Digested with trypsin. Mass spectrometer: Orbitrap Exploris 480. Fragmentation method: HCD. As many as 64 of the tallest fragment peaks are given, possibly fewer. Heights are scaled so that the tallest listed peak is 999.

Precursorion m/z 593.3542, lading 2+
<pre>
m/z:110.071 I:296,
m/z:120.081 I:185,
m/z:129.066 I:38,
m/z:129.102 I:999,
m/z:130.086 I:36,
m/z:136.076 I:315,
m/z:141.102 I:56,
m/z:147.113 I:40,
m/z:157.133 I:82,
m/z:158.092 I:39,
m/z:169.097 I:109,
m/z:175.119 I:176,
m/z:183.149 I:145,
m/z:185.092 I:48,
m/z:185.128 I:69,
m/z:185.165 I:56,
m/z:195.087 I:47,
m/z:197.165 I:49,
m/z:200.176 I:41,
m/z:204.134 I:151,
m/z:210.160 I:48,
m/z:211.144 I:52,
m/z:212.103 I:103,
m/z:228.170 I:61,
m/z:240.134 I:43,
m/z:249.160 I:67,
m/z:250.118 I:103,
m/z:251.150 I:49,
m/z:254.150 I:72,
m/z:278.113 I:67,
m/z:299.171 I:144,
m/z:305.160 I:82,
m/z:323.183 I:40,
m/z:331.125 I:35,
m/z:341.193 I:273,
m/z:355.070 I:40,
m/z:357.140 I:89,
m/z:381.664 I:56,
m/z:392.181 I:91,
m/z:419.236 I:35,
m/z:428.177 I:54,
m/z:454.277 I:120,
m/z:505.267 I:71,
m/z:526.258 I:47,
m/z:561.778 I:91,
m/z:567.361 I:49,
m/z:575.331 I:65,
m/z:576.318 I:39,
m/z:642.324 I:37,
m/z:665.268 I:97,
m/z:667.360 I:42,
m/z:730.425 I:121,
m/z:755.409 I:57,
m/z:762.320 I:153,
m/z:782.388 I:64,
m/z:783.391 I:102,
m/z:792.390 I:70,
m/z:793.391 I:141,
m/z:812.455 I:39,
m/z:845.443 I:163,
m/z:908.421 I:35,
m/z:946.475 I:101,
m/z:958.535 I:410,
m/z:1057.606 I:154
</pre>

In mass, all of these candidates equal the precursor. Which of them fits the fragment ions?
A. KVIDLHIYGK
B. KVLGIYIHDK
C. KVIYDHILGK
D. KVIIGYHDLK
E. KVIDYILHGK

KVIDYILHGK, choice E. Matches among the b and y ions: 7 for A, 5 for B, 7 for C, 5 for D and 10 for E.

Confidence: 0.99
Peak annotations:
m/z 110.071: Imm-H
m/z 129.102: y1-H2O
m/z 130.086: y1-NH3
m/z 136.076: Imm-Y
m/z 147.113: y1
m/z 200.176: a2
m/z 204.134: y2
m/z 210.160: b2-H2O
m/z 211.144: b2-NH3
m/z 228.170: b2
m/z 323.183: y3-H2O
m/z 341.193: y3
m/z 392.181: internal-IDY
m/z 454.277: y4
m/z 505.267: internal-IDYI
m/z 567.361: y5
m/z 730.425: y6
m/z 845.443: y7
m/z 958.535: y8
m/z 1057.606: y9